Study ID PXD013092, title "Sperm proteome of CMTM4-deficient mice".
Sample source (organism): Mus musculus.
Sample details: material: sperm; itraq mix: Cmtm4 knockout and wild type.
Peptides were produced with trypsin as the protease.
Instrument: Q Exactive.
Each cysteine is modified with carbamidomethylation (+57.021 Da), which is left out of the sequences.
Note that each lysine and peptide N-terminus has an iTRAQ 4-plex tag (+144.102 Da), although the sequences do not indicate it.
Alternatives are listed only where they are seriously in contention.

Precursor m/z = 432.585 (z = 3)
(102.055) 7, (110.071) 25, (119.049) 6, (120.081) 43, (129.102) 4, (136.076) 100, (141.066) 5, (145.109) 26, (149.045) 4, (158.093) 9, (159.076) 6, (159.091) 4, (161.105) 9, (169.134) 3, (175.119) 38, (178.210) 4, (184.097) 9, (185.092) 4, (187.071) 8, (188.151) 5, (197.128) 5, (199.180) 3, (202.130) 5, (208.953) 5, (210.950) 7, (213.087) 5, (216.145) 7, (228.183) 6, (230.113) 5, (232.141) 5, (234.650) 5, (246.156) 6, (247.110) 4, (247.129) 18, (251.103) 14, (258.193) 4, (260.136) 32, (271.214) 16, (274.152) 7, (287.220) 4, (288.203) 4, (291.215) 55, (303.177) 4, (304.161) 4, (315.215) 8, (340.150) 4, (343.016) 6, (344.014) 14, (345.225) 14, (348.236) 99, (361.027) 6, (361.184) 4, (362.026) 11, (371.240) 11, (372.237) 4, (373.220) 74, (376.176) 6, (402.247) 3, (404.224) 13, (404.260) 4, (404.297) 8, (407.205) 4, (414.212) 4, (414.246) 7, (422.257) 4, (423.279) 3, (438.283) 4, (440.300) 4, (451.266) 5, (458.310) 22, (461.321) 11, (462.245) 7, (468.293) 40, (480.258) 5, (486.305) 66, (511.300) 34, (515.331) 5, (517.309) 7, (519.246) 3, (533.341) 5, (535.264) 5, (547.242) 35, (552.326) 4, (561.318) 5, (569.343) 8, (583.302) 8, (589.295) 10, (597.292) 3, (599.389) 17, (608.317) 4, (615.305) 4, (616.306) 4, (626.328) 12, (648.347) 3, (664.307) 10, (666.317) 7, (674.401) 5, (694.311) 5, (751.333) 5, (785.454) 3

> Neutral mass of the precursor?
By the relation M = (m/z − 1.00728) × 3, M is 1294.733 Da.

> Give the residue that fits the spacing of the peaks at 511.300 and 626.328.
A residue mass of 115.027, that of aspartate (D), matches the observed gap of 115.028.

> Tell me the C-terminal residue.
It is lysine (K).

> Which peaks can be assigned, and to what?
291.215 -> y1 +K, 348.236 -> y2 +G, 511.300 -> y3 +Y, 626.328 -> y4 +D, 260.136 -> b1 +D, 373.220 -> b2 +L, 486.305 -> b3 +I, 599.389 -> b4 +L, 785.454 -> b6 +AD, 608.317 -> y4-H2O, 468.293 -> b3-H2O, 232.141 -> a1, 345.225 -> a2, 458.310 -> a3, 159.076 -> internal-AD-CO, 187.071 -> internal-AD, 136.076 -> immonium Y, 145.109 -> tag ion

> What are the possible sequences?
DLILADYGK 0.99

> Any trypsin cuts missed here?
No site was missed.

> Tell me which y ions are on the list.
y1, y2, y3 and y4.

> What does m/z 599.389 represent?
The ion at m/z 599.389 is b4, corresponding to the first 4 residues (DLIL), charge 1+.

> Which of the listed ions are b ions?
b1, b2, b3, b4 and b6.